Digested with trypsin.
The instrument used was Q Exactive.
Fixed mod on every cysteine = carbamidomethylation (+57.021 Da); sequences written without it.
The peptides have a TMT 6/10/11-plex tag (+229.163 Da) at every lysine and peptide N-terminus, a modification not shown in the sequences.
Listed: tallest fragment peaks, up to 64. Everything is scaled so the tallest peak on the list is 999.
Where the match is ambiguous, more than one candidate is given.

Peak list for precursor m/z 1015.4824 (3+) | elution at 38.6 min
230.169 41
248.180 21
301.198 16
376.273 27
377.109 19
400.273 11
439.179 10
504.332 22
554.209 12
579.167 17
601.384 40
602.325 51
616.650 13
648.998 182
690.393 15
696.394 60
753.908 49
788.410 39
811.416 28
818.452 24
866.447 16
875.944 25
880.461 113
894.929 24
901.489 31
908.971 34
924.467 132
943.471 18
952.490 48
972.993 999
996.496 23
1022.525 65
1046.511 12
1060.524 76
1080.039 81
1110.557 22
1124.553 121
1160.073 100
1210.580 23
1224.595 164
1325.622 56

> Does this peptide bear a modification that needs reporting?
Yes, the peptide bears phosphorylation on S2.

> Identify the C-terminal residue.
The residue is lysine (K).

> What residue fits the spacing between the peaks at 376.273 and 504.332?
The match is glutamine (Q): gap 128.059, residue mass 128.059.

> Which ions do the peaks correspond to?
mz,ion
376.273,y1
504.332,y2
690.393,y4
818.452,y6
696.394,y9^2
753.908,y10^2
811.416,y11^2
875.944,y12^2
924.467,y13^2
972.993,y14^2
1022.525,y15^2
1080.039,y16^2
439.179,int. PPED
554.209,int. PPEDD
230.169,tag ion

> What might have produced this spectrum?
ES[+79.9663]DNMDVPPEDDSKEGAGEQK
Reliability: firm, 99%
Also possible: none close

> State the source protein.
Interleukin enhancer-binding factor 3 (ILF3, Q12906), residues 61 to 81.

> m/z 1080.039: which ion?
The peak at m/z 1080.039 comes from y16^2, that is, the last 16 residues (DVPPEDDSKEGAGEQK), charge 2+.

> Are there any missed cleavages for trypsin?
The number of missed sites is 1: after K14.